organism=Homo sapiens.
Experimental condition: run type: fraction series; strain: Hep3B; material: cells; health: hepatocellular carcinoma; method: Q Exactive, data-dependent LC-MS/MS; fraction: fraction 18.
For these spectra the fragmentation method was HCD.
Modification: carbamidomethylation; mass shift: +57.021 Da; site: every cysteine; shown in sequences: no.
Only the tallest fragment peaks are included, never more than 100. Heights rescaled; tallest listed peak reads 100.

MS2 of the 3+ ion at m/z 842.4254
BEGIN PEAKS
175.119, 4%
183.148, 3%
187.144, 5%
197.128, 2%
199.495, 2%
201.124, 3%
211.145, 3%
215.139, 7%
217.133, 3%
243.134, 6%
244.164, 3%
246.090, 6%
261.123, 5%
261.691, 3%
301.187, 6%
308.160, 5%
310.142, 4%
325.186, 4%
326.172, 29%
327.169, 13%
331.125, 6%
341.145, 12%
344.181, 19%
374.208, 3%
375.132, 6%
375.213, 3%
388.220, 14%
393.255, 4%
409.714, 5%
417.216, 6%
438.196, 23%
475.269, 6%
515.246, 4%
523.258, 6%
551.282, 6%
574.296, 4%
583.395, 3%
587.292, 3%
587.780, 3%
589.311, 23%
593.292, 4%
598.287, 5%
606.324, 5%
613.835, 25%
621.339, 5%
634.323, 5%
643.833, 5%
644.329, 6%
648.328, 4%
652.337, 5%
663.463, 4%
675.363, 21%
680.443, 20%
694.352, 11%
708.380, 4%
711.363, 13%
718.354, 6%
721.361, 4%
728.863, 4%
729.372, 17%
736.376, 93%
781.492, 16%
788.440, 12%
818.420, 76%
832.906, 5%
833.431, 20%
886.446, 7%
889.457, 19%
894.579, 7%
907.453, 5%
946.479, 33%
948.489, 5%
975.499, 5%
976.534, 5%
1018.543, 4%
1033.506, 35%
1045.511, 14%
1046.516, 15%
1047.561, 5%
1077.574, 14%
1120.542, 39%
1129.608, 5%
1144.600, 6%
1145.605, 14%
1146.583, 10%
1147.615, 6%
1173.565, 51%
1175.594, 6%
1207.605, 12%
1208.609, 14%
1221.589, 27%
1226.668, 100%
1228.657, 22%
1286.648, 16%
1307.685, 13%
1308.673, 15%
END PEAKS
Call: Q(+0.98)LLHNFPPDQLTSSGAPFWSGPK
Est. probability: 0.50
Not ruled out: QLLHNFPPDQLTSSGAPFWSGPK isolated at M+1, 0.35
Protein's organism: Homo sapiens
Matched peaks (first sequence):
215.139	a2
243.134	b2
244.164	y2
301.187	y3
310.142	int(PPD)
341.145	int(PDQ)
388.220	y4
409.714	y7(2+)
417.216	b7-18(2+)
438.196	int(PPDQ)
475.269	b4-18
523.258	b9-18(2+)
551.282	int(PPDQL)
574.296	y5
587.292	b10-18(2+)
587.780	b10-17(2+)
589.311	b5-18
643.833	b11-18(2+)
644.329	b11-17(2+)
694.352	b12-18(2+)
721.361	y6
736.376	b6-18
818.420	y7
833.431	b7-18
886.446	y17(2+)
889.457	y8
946.479	y9
948.489	b8
1033.506	y10
1045.511	b9-18
1046.516	b9-18 M+1
1120.542	y11
1173.565	b10-18
1221.589	y12
1286.648	b11-18
Likely interfering peptide: ELTIPNNLIGCIIGR (2+, m/z 841.97): y1 175.119, b3 344.181, y6 675.363, y7 788.440, y10 1129.608, y11 1226.668